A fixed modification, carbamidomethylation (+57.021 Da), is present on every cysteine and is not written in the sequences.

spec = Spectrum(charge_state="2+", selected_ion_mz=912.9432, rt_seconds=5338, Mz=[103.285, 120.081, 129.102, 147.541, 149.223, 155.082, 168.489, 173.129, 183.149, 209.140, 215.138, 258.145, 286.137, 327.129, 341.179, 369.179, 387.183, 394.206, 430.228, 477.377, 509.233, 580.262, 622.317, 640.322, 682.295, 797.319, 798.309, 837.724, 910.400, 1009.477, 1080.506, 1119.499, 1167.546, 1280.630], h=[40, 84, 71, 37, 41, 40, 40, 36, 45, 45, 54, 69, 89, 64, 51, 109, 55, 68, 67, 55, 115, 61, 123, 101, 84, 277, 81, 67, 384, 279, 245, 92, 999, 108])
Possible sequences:
1. DGITASISAVLDCNNFK (confidence 0.99)
Molecular formula: C77H125N21O28S; Precursor mass error: -0.3 ppm; Share of listed intensity explained: 72%; Order taken from the database: D1-I3, A5-S6, C13-K17
Peak annotations:
ion	m/z
y10+	1167.546
y7+	910.400
y8+	1009.477
y6+	797.319
y9+	1080.506
b4-H2O+	369.179
y11+	1280.630
b7-H2O+	640.322
b3+	286.137
imm F	120.081
y5+	682.295
y1-H2O+	129.102
a3+	258.145
b4+	387.183
int IT	215.138

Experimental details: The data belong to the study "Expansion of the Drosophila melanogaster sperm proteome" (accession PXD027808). Taxon: Drosophila melanogaster. Sample conditions: strain: w1118; material: sperm from seminal vesicles; time: 7 days old; medium: cornmeal medium. Proteins were proteolysed with trypsin. Which instrument? Q Exactive.